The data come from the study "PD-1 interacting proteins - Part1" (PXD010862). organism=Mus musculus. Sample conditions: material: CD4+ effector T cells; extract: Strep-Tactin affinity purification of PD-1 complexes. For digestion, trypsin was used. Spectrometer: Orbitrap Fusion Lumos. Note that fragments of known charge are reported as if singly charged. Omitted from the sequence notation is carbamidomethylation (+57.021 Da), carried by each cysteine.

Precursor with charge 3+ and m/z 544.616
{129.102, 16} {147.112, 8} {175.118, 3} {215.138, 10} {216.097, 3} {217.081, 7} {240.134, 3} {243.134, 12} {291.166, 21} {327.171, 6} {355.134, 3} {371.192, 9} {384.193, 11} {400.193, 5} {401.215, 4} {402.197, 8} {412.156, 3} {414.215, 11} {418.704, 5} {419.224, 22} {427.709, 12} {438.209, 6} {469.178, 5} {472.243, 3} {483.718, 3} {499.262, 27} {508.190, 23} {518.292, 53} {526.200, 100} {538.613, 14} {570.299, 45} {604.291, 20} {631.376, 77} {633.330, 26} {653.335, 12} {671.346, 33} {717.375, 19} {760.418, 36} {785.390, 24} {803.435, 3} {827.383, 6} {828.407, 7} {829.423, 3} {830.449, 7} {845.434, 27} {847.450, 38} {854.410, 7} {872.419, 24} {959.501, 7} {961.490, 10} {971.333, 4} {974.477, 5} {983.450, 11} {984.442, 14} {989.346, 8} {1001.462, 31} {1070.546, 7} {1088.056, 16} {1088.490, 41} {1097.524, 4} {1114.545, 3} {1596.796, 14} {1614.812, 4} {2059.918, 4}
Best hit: NREVATNSELVQSGK (99%)
Theoretical neutral mass: 1630.8275 Da; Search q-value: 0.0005; Specificity: one end was not made by the enzyme
Peaks accounted for:
| m/z | ion |
|---|---|
| 631.376 | y6 |
| 518.292 | y5 |
| 570.299 | b5 |
| 847.450 | y8 |
| 760.418 | y7 |
| 671.346 | b6 |
| 1001.462 | b9 |
| 499.262 | b4 |
| 872.419 | b8 |
| 785.390 | b7 |
| 419.224 | y4 |
| 291.166 | y3 |
| 129.102 | y1-H2O |
| 538.613 | p-H2O 3+ |
| 984.442 | b9-NH3 |
| 653.335 | b6-H2O |
| 427.709 | b8-H2O 2+ |
| 243.134 | int(EL) |
| 983.450 | b9-H2O |
| 384.193 | b7-H2O 2+ |
| 961.490 | y9 |
| 215.138 | int(EL-CO) |
| 402.197 | y4-NH3 |
| 147.112 | y1 |
| 854.410 | b8-H2O |
| 217.081 | int(SE) |
| 327.171 | b6-H2O 2+ |
| 400.193 | b3 |
| 401.215 | y4-H2O |
| 1097.524 | b10-NH3 |
| 472.243 | y9-H2O 2+ |
| 216.097 | int(TN) |
| 1114.545 | b10 |